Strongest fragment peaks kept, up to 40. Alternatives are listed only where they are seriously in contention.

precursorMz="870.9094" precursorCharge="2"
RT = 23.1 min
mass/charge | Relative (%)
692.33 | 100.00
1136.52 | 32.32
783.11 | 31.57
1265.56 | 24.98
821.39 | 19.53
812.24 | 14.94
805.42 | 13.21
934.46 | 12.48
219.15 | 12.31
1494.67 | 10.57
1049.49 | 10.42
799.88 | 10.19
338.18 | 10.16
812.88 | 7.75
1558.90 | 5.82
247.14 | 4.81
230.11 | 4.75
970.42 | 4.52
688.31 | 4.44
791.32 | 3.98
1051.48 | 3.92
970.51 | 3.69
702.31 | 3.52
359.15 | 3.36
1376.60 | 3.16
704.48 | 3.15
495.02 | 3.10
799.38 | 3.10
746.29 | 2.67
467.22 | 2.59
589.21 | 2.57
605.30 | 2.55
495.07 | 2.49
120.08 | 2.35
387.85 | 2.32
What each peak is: y2 +YR (338.18) | y3 +E (467.22) | y6 +IPQ (805.42) | y7 +E (934.46) | y9 +SD (1136.52) | y10 +E (1265.56) | y12 +TQ (1494.67) | b2 +VF (247.14) | b5 +TQE (605.30) | b6 +S (692.33) | b9 +DEI (1049.49) | y11-NH3 (1376.60) | y11-H2O++ (688.31) | a2 (219.15) | internal TQ (230.11) | internal TQE (359.15) | imm(F) (120.08)
Likeliest peptide: VFTQESDEIPQEYR
Match confidence: 99%
Other possibilities: none in contention
Modifications: none | Theoretical neutral mass: 1739.8002 Da | Intensity explained: 66% | Source protein: Metal-dependent hydrolase related to alanyl-tRNA synthetase (SS50377_10373, V6LX92) | Residues: 148-161

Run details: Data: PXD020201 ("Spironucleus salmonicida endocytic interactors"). Taxon: Spironucleus salmonicida. Experimental condition: extract: native anti-HA co-immunoprecipitation eluate. Proteolytic enzyme: trypsin. The mass spectrometer used for acquisition was Orbitrap Fusion Lumos.